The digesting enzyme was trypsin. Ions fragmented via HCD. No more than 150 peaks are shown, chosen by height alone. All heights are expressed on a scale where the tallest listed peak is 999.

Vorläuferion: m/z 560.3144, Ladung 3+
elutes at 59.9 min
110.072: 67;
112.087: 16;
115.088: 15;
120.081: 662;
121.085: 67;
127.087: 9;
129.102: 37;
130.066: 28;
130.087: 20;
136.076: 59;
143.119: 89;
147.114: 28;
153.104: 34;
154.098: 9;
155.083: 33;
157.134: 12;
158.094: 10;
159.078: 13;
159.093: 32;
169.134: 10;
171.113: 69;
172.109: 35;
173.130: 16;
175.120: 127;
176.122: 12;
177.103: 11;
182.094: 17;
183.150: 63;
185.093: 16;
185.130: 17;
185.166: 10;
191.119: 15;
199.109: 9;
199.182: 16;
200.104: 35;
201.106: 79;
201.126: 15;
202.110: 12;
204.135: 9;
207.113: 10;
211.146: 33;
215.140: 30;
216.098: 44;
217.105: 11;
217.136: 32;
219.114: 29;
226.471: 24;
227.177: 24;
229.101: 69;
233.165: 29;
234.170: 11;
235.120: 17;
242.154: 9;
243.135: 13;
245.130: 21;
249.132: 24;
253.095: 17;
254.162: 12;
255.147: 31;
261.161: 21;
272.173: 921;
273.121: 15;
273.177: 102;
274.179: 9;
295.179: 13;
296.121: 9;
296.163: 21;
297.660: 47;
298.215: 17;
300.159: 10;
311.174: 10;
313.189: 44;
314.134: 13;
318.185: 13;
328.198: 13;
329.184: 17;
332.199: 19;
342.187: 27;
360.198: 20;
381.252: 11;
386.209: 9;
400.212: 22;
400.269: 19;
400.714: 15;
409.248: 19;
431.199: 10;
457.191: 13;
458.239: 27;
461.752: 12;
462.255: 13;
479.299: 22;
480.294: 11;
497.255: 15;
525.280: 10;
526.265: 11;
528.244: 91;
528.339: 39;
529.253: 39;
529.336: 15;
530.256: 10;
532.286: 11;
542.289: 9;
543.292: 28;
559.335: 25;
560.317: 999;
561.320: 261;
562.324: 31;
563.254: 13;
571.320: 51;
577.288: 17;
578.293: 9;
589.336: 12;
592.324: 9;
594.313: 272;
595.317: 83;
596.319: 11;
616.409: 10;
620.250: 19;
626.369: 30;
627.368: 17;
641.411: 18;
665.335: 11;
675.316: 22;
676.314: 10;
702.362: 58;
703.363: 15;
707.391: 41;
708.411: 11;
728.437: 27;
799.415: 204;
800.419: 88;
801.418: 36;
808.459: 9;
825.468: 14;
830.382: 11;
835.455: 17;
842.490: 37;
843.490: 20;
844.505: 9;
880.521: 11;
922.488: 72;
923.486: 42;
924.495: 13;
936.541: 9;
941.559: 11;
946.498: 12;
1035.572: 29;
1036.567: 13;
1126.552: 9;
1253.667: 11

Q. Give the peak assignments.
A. y1 +R 175.120 | y3 +AN 360.198 | y4 +H 497.255 | y4^2 249.132 | y5 +P 594.313 | y5^2 297.660 | y6 +I 707.391 | y7 +Q 835.455 | y8 +S 922.488 | y8^2 461.752 | y9 +L 1035.572 | y11 +AF 1253.667 | b2 +QA 200.104 | b3 +L 313.189 | b8 844.505 | y1-NH3 158.094 | y3-H2O 342.187 | y5-NH3 577.288 | b2-H2O 182.094 | b3-H2O 295.179 | b3-NH3 296.163 | b4-NH3 409.248 | b5-H2O 479.299 | b6-H2O 626.369 | a2 172.109 | precursor^3 560.317 | ALL internal 298.215 | LSQ-H2O internal 311.174 | LSQ internal 329.184 | LAF internal 332.199 | H immonium 110.072 | R-NH3 immonium 112.087 | F immonium 120.081 | F immonium+i 121.085 | y1+i 176.122 | y8^2+i 462.255 | y5-NH3+i 578.293 | y5+i 595.317 | y5+2i 596.319 | b6-H2O+i 627.368 | y8+i 923.486 | y8+2i 924.495 | y9+i 1036.567

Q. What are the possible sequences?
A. QALLAFLSQIPHANR [90%]

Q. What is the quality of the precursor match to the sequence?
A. Calculation gives m/z 560.3178, hence an error of -6.0 ppm.

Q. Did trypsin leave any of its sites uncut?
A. No site was missed.

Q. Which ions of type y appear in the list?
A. y1, y3, y4, y5, y6, y7, y8, y9 and y11.